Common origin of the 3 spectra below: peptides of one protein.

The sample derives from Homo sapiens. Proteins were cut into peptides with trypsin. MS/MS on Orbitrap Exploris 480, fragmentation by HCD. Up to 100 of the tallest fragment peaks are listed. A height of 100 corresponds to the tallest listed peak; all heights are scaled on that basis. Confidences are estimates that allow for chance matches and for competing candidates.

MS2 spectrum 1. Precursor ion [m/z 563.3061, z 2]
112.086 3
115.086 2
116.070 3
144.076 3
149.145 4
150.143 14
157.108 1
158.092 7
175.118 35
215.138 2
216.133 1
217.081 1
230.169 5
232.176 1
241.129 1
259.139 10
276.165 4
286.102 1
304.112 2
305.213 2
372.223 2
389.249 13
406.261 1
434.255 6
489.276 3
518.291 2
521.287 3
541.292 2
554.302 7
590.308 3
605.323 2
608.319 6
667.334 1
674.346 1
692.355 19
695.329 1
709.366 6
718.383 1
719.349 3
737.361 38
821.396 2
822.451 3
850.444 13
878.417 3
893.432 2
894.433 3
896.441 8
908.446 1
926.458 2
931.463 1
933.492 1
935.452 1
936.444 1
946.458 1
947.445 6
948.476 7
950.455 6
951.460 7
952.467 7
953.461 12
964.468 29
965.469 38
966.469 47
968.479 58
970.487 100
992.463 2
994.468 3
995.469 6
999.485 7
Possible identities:
1. (tmtpro)-Q(deam)SSEITR, near certain
Marked peaks: 112.086: R-NH3 immonium, 157.108: y1-H2O, 158.092: y1-NH3, 175.118: y1, 259.139: y2-NH3, 276.165: y2, 286.102: int. SSE-H2O, 304.112: int. SSE, 305.213: tag ion, 372.223: y3-NH3, 389.249: y3, 406.261: a1, 434.255: b1, 518.291: y4, 521.287: b2, 554.302: precursor-H2O++, 590.308: b3-H2O, 605.323: y5, 608.319: b3, 674.346: y6-H2O, 692.355: y6, 709.366: a4, 719.349: b4-H2O, 737.361: b4, 822.451: a5, 850.444: b5

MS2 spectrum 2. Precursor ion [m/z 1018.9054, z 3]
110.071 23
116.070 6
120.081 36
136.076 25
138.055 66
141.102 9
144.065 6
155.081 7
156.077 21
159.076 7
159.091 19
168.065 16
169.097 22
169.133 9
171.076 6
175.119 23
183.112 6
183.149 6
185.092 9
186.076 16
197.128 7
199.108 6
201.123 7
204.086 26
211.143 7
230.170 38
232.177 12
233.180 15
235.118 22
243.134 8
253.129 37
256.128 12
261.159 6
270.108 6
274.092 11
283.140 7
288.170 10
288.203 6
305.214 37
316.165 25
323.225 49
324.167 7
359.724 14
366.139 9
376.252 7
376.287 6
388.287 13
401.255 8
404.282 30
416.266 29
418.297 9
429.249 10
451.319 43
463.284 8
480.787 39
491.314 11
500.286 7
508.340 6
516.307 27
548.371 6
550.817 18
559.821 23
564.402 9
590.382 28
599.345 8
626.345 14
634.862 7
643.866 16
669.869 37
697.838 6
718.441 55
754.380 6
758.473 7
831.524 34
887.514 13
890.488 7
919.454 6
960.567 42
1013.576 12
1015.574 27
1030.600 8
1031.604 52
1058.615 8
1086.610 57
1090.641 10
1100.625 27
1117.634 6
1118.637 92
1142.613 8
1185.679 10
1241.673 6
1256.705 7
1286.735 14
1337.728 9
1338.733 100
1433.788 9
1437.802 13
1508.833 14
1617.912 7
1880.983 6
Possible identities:
1. (tmtpro)-VSVQLEASPAFLAVPVEK(tmtpro)EQAPH, near certain
Marked peaks: 110.071: H immonium, 120.081: F immonium, 156.077: y1, 235.118: y2-H2O, 253.129: y2, 256.128: int. ASP, 305.214: tag ion, 316.165: int. PAF, 324.167: y3, 376.287: a1, 404.282: b1, 429.249: int. PAFL, 491.314: b2, 500.286: int. PAFLA, 590.382: b3, 669.869: y9++, 718.441: b4, 758.473: int. PVEK(tmtpro), 831.524: b5, 887.514: int. PVEK(tmtpro)E, 960.567: b6, 1013.576: y6, 1015.574: int. PVEK(tmtpro)EQ, 1031.604: b7, 1090.641: a8, 1100.625: b8-H2O, 1118.637: b8, 1142.613: y7, 1241.673: y8, 1286.735: b10, 1338.733: y9, 1433.788: b11, 1437.802: y10, 1508.833: y11, 1617.912: b13

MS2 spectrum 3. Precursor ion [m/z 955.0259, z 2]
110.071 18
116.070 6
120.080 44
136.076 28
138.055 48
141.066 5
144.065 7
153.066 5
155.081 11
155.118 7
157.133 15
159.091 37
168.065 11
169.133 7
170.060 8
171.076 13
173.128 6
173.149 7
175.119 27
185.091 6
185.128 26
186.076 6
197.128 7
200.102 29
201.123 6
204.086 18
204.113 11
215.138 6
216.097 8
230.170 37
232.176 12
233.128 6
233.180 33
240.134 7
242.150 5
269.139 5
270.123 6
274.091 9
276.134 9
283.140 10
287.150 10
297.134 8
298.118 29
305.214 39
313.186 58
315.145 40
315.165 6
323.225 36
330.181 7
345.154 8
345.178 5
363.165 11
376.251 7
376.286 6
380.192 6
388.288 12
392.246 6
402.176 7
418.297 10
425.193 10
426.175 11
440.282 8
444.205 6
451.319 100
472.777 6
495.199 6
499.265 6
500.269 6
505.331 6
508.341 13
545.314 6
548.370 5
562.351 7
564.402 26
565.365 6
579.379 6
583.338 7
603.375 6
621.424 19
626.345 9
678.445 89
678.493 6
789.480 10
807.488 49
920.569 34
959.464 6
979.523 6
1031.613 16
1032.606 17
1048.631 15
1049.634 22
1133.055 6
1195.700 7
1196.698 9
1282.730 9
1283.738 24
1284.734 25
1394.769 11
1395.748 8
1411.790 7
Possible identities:
1. IAQWQSFQLEGGLK(tmtpro), near certain
Marked peaks: 120.080: F immonium, 157.133: a2, 159.091: W immonium, 185.128: b2, 305.214: tag ion, 313.186: b3, 345.154: int. QSF-H2O, 363.165: int. QSF, 402.176: int. WQS, 451.319: y1, 499.265: b4, 564.402: y2, 621.424: y3, 678.445: y4, 789.480: y5-H2O, 807.488: y5, 920.569: y6, 1048.631: y7, 1195.700: y8, 1196.698: y8 iso1, 1282.730: y9

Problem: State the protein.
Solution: Alpha-2-macroglobulin (A2M, P01023).

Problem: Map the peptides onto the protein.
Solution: IAQWQSFQLEGGLK (175-188), QSSEITR (339-345), VSVQLEASPAFLAVPVEKEQAPH (824-846).

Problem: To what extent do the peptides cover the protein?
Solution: 44 of 1474 residues, which is 3%.